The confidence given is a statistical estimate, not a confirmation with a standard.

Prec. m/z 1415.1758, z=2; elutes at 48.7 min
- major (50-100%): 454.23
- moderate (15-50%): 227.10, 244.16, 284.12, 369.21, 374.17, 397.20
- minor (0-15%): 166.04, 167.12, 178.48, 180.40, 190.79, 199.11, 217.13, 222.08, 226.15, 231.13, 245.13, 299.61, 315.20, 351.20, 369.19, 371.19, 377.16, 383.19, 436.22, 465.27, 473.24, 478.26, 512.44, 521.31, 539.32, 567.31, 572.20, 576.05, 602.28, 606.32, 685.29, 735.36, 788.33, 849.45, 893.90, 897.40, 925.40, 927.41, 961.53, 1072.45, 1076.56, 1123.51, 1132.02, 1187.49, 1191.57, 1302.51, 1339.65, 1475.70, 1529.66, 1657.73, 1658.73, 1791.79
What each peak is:
ion	m/z
b5	454.23
b3	284.12
y2	244.16
a4	369.21
b4	397.20
b2	227.10
int PFE	374.17
b6	567.31
a2	199.11
y3	315.20
y2-H2O	226.15
int PF	245.13
a6	539.32
y8	961.53
b5-H2O	436.22
int PF-CO	217.13
y19++	1132.02
int LEQ	371.19
y5	606.32
y4	478.26
y6	735.36
y10	1191.57
int PFEV	473.24
y19-NH3++	1123.51
y12	1475.70
y9	1076.56
int PFEVE	602.28
Potential peptides:
#1 [Delta:H(2)C(2)]-AEGIGLPFEVEEGHFDDILEQYAPK | 90%
Mods: an acetaldehyde adduct on the N-terminus; Error: -6.2 ppm; Bonds covered: 14 of 24; Protein: Candidate alpha,alpha-trehalase Glycoside hydrolase family 37 (Fjoh_1262, A5FKH1); Measured neutral mass: 2828.337 Da

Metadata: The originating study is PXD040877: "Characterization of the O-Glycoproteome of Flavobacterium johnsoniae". The sample was taken from Flavobacterium johnsoniae UW101. Recorded for this sample: strain: UW101; material: soluble fraction; extract: SDS-PAGE gel bands, trypsin digest. Digest: trypsin. Acquired on Orbitrap Fusion Lumos.